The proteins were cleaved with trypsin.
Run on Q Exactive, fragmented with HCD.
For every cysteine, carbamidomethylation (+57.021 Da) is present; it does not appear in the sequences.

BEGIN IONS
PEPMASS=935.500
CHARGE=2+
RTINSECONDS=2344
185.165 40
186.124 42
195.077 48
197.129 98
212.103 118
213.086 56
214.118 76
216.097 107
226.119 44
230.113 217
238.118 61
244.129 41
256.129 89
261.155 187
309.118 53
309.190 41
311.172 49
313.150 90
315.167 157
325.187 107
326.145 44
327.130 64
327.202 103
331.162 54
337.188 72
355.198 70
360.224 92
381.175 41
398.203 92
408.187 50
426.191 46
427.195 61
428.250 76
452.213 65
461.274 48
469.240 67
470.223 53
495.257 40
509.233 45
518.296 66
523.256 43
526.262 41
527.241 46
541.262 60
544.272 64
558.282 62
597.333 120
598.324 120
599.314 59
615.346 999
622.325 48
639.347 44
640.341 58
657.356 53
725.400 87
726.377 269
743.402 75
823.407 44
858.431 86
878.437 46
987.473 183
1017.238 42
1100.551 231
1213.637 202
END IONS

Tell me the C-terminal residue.
K, that is, lysine.

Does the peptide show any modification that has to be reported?
No reportable modification.

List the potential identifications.
ITQTNVLLEDQPGTVNK - very high

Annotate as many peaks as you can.
y2 +NK at 261.155, y3 +V at 360.224, y4 +T at 461.274, y5 +G at 518.296, y6 +P at 615.346, y7 +Q at 743.402, y8 +D at 858.431, y9 +E at 987.473, y10 +L at 1100.551, y11 +L at 1213.637, b5 at 558.282, b6 +V at 657.356, y2-NH3 at 244.129, y6-H2O at 597.333, y6-NH3 at 598.324, y7-H2O at 725.400, y7-NH3 at 726.377, b2-H2O at 197.129, b3-H2O at 325.187, b5-NH3 at 541.262, b6-H2O at 639.347, int NV-CO at 186.124, int TQ-H2O at 212.103, int NV at 214.118, int TN at 216.097, int QP at 226.119, int TQ at 230.113, int PGT-H2O at 238.118, int PGT at 256.129, int TQT-H2O at 313.150, int TNV at 315.167, int NVL at 327.202, int TQT at 331.162, int PGTV at 355.198, int TNVL at 428.250, int PGTVN at 469.240

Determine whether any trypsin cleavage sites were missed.
Missed cleavages: none.

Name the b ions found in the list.
b5 and b6.

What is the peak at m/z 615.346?
m/z 615.346 is labelled y6, which refers to the last 6 residues (PGTVNK), charge 1+.

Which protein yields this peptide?
Glycine cleavage system H protein (MMYC01_205760, A0A175W0J4), residues 113 to 129.